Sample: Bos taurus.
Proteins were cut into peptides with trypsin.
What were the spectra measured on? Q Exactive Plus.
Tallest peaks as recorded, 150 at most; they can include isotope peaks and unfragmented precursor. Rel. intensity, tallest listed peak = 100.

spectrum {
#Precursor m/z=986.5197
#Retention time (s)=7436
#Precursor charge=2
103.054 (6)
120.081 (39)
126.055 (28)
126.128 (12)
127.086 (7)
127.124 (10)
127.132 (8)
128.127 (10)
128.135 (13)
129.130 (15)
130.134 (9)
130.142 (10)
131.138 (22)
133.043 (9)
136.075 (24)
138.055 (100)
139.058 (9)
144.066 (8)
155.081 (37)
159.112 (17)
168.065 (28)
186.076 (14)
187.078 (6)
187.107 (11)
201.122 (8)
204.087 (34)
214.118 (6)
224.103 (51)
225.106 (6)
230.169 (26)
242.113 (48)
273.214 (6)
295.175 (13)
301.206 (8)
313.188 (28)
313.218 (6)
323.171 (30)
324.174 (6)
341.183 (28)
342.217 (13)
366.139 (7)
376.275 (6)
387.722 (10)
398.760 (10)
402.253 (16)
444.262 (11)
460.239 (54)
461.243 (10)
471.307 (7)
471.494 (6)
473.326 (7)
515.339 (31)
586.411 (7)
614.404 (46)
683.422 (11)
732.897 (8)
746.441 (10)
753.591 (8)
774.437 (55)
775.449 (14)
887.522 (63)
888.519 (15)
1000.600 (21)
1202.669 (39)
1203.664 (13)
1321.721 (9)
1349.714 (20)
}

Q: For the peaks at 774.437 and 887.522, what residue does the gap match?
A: The difference is 113.085, which corresponds to leucine or isoleucine (L/I), residue mass 113.084.

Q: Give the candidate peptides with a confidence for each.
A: [TMT6plex]-ATLVC[Carbamidomethyl]LISDFYPGSVT [very strong, 99%]

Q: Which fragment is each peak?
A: 887.522 = b6 | 774.437 = b5 | 460.239 = y5 | 224.103 = int(PGS-H2O) | 242.113 = int(PGS) | 614.404 = b4 | 120.081 = imm. F | 1202.669 = b9 | 155.081 = int(PG) | 515.339 = b3 | 341.183 = int(PGSV) | 230.169 = whole tag | 136.075 = imm. Y | 131.138 = tag reporter | 1000.600 = b7 | 1349.714 = b10 | 159.112 = int(SV-CO) | 402.253 = b2 | 129.130 = tag reporter | 888.519 = b6 13C | 128.135 = tag reporter | 1203.664 = b9 13C | 126.128 = tag reporter | 187.107 = int(SV) | 127.124 = tag reporter | 461.243 = y5 13C | 746.441 = a5 | 128.127 = tag reporter | 130.142 = tag reporter | 133.043 = imm. C(cam) | 130.134 = tag reporter | 201.122 = y2-H2O | 127.132 = tag reporter | 301.206 = b1 | 127.086 = int(PG-CO) | 586.411 = a4 | 273.214 = a1 | 225.106 = int(PGS-H2O) 13C

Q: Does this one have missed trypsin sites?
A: None were missed.

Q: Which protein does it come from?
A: Ig-like domain-containing protein (A5PK72), residues 154 to 169; the same sequence is also encoded elsewhere (other genes: 10).

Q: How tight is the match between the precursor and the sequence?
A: We calculate m/z 986.5186, so the error is +1.1 ppm.